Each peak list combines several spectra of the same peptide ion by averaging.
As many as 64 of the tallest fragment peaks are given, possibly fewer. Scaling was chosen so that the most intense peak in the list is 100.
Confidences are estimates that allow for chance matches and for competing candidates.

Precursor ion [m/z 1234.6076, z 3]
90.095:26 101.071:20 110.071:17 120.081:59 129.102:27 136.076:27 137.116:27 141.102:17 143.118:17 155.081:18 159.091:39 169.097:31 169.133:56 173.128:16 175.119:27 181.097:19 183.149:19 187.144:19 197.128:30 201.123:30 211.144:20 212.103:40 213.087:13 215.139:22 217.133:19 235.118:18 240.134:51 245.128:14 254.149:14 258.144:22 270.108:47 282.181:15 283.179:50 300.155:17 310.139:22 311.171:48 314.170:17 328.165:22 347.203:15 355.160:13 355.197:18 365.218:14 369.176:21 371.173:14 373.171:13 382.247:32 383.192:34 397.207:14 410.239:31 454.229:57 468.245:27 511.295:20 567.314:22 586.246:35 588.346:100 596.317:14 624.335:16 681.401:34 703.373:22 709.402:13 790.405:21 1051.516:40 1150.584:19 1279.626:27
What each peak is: y1 +R 175.119 | y3 +TA 347.203 | y6 +GAL 588.346 | y7 +N[+0.9840] 703.373 | y8 +S 790.405 | y10 +FN 1051.516 | y11 +V 1150.584 | y12 +E 1279.626 | b3 +GGP 212.103 | b4 +V 311.171 | b5 +V 410.239 | b6 +W 596.317 | b7 +L 709.402 | a4 283.179 | a5 382.247 | a7 681.401 | internal GPV 254.149 | internal IAD 300.155 | imm F 120.081 | imm W 159.091
Shortlist:
1. GGPVVWLSEADAKDLGIADNDWIEVFNSN[+0.9840]GALTAR [90%]
Cleavages seen: 13 of 34 | Protein: Respiratory nitrate reductase 1 alpha chain (narG, P09152) | Position in protein: 1114-1148

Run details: This sample is of Escherichia coli origin. Frag. method: HCD.